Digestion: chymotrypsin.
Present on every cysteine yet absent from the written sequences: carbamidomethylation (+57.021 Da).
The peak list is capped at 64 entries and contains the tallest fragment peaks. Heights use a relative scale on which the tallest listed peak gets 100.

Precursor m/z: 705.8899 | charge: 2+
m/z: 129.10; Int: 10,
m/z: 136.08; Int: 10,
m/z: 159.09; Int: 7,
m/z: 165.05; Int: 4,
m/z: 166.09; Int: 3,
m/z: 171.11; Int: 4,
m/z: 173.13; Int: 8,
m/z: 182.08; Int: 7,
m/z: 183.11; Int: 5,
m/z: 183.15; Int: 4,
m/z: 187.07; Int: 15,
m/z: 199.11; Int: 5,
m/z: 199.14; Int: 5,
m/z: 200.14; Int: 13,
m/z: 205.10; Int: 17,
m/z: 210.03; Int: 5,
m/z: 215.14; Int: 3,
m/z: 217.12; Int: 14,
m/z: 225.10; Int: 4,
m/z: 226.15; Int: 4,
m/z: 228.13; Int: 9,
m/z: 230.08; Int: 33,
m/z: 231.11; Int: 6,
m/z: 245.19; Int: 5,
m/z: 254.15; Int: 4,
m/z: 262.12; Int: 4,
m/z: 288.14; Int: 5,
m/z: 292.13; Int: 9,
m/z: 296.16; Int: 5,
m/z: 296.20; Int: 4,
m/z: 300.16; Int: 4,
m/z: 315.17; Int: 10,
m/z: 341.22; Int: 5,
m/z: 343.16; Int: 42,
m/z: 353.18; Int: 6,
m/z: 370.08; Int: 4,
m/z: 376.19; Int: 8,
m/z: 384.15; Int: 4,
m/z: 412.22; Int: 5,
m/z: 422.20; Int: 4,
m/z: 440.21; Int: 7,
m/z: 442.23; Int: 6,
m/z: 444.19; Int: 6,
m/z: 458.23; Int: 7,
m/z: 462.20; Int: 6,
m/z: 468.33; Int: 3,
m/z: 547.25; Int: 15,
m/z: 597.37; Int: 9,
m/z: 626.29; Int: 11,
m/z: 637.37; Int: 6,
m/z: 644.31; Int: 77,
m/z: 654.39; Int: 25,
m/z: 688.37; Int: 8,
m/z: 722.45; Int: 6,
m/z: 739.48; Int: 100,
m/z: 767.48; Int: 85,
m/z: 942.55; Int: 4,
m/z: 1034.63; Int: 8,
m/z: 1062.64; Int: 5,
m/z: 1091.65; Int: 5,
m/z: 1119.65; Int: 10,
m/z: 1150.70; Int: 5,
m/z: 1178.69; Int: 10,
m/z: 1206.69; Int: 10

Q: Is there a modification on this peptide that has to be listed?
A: Negative.

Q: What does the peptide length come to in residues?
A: It has 13 residues.

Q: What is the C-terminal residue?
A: W, tryptophan.

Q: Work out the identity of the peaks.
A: 205.10 (y(1)), 292.13 (y(2)), 547.25 (y(5)), 644.31 (y(6)), 468.33 (b(4)), 597.37 (b(5)), 654.39 (b(6)), 767.48 (b(7)), 1062.64 (b(10)), 1119.65 (b(11)), 1206.69 (b(12)), 626.29 (y(6)-18), 637.37 (b(6)-17), 739.48 (a(7)), 1034.63 (a(10)), 1178.69 (a(12)), 296.16 (internal PPT), 300.16 (internal EGL), 343.16 (internal PTGS), 353.18 (internal PPTG), 440.21 (internal PPTGS), 159.09 (W immonium)

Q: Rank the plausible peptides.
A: RVIVEGLPPTGSW
Confidence: very strong

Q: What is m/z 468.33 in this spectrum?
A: The ion b(4) accounts for m/z 468.33: the first 4 residues (RVIV), charge 1+.

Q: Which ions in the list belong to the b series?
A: b4, b5, b6, b7, b10, b11 and b12.